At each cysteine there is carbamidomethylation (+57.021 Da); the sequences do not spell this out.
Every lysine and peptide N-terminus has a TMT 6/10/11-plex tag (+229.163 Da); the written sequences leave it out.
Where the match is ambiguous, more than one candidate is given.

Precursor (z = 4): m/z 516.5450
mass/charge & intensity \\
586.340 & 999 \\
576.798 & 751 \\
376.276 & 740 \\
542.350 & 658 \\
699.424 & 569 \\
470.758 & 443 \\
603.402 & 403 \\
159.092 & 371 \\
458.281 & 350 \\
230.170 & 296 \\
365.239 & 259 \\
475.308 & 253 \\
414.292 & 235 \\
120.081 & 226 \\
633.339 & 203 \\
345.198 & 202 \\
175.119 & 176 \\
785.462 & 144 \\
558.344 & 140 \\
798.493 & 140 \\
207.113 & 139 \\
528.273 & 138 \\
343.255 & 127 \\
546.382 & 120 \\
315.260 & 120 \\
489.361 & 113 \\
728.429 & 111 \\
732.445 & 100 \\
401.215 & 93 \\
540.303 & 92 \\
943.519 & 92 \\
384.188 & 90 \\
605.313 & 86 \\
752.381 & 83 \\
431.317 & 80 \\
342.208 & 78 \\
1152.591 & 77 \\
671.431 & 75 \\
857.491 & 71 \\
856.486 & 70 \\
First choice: IAQWQSFQLEGGLK 0.99
Mods: only the fixed ones
Molecular formula: C90[13C]8H153N21[15N]2O25
Theoretical neutral mass: 2062.1617 Da
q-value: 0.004
Taxon: Homo sapiens
Measured neutral mass: 2062.151 Da
Fragment ions: imm F 120.081, imm W 159.092, tag ion 230.170, a(1) 315.260, b(1) 343.255, y(1) 376.276, b(2) 414.292, y(2) 489.361, b(3) 542.350, y(3) 546.382, y(4) 603.402, b(4) 728.429, y(5) 732.445, b(5) 856.486, b(5) iso1 857.491, b(6) 943.519

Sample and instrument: The sample under study is from Homo sapiens. The sample: material: lung tissue; clinical group: never-smoker lung adenocarcinoma without EGFR or ALK alteration; extract: tryptic peptides, high-pH reversed-phase fraction, global proteome; fraction: 19. Proteolytic enzyme: trypsin. The instrument in this experiment was Q Exactive; ions were fragmented by HCD.